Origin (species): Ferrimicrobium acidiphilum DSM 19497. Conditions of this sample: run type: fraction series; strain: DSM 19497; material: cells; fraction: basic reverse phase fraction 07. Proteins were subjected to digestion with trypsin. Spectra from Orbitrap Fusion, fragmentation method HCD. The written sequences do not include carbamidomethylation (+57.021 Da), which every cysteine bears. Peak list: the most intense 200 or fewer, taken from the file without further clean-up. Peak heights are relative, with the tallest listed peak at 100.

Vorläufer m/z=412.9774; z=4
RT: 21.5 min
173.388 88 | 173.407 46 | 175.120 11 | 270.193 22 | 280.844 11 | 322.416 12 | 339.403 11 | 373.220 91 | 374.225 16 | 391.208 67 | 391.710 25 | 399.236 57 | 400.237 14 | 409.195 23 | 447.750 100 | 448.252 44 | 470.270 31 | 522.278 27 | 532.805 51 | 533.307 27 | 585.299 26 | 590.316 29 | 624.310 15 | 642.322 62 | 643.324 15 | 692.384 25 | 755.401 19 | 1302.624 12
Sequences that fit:
* RLEADGLIHRDPTR	0.99
Elemental formula: C69H117N25O22 | Explained intensity: 79% | Cleavages seen: 9 of 13 | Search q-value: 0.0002 | Source protein: LexA repressor (lexA, A0A0D8FVT6) | Position in protein: 50-63 | Taxon: Ferrimicrobium acidiphilum | Precursor neutral mass: 1647.880 Da | Stretches of unproven order: R1-L2, H9-D11, P12-T13
Peak identities:
y(1)+	175.120
b(2)+	270.193
y(3)+	373.220
y(3)+ isotope	374.225
y(6)++	391.208
y(6)++ isotope	391.710
b(3)+	399.236
b(3)+ isotope	400.237
internal HRD	409.195
y(7)++	447.750
y(7)++ isotope	448.252
b(4)+	470.270
internal IHRD	522.278
y(9)++	532.805
y(9)++ isotope	533.307
b(5)+	585.299
y(10)++	590.316
b(6)-H2O+	624.310
b(6)+	642.322
b(6)+ isotope	643.324
b(7)+	755.401